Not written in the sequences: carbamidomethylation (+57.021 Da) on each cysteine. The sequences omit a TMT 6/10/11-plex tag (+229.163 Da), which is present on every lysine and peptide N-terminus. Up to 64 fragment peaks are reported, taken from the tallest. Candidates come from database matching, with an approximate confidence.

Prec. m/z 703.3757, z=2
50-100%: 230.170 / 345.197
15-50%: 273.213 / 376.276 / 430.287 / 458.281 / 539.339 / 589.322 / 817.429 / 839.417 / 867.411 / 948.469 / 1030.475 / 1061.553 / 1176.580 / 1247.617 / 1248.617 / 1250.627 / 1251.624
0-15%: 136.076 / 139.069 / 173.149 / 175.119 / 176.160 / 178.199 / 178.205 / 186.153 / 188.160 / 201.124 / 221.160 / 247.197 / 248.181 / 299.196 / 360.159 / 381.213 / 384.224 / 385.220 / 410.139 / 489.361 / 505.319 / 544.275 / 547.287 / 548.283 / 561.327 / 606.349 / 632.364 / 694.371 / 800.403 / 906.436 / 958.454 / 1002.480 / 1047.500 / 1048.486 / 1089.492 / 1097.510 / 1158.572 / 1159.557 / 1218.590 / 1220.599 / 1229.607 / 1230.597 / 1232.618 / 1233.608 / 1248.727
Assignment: DIMDYYK
Reliability: 98%
PTMs: only the fixed ones
Molecular formula: C59[13C]8H102N10[15N]2O18S
Calculated mass: 1404.7365 Da
Mass error: +0.3 ppm
Bonds covered: 5 of 6
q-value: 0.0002
Protein match: Zinc-alpha-2-glycoprotein (Azgp1, Q64726)
Position in protein: 98-104
Precursor neutral mass: 1404.737 Da
Order not shown by the fragments: D4-Y5
Explained peaks: 136.076 is immonium Y | 230.170 is intact tag | 345.197 is b1 | 360.159 is internal IMD | 376.276 is y1 | 410.139 is internal MDY | 430.287 is a2 | 458.281 is b2 | 539.339 is y2 | 561.327 is a3 | 589.322 is b3 | 694.371 is precursor-H2O++ | 800.403 is y4-NH3 | 817.429 is y4 | 839.417 is a5 | 867.411 is b5 | 948.469 is y5 | 1002.480 is a6 | 1030.475 is b6 | 1061.553 is y6

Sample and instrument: This sample is of Mus musculus origin. Recorded for this sample: run type: fraction series; material: liver; genotype: Hlcs floxed; time: 24 h fasted; tmt mix: eGFP-injected control and iCre-injected Hlcs liver knockout; fraction: 4. The protease used was trypsin. Instrument and fragmentation method: Orbitrap Fusion Lumos, HCD.